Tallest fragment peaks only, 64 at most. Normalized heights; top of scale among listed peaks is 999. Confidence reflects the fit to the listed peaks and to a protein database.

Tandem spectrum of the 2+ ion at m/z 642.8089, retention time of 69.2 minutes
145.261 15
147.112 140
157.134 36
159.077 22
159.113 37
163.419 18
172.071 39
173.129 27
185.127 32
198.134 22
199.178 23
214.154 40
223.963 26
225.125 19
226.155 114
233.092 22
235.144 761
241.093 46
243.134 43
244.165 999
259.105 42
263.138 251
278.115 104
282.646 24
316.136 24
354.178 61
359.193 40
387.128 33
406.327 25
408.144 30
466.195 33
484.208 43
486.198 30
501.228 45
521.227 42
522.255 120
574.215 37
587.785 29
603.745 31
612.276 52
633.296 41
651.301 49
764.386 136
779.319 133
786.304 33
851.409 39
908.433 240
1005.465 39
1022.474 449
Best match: VYNGSLEYDPK - 0.99
Modifications: none
Elemental formula: C58H85N13O20
Calculated mass: 1283.6034 Da
Precursor error: -0.1 ppm
Explained intensity: 79%
Bond coverage: 9 of 10
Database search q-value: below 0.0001
Taxon: Bdellovibrio bacteriovorus
Order not shown by the fragments: V1-Y2
Annotation: y1 at 147.112; int NG at 172.071; int LE-H2O at 225.125; y2-H2O at 226.155; a2 at 235.144; int NGS-H2O at 241.093; int LE at 243.134; y2 at 244.165; int NGS at 259.105; b2 at 263.138; int YN at 278.115; y3 at 359.193; b5 at 521.227; y4 at 522.255; y5-H2O at 633.296; y5 at 651.301; y6 at 764.386; y7 at 851.409; y8 at 908.433; y9-NH3 at 1005.465; y9 at 1022.474

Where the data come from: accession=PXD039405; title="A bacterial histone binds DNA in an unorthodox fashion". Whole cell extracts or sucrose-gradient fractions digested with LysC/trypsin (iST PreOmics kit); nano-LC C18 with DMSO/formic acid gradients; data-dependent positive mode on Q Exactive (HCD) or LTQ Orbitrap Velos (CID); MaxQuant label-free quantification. Recorded for this sample: organism: Bdellovibrio bacteriovorus; material: cells; extract: whole cell extract; method: Q Exactive, HCD, 120 min gradient. Digested with trypsin. Fragmentation was done with HCD.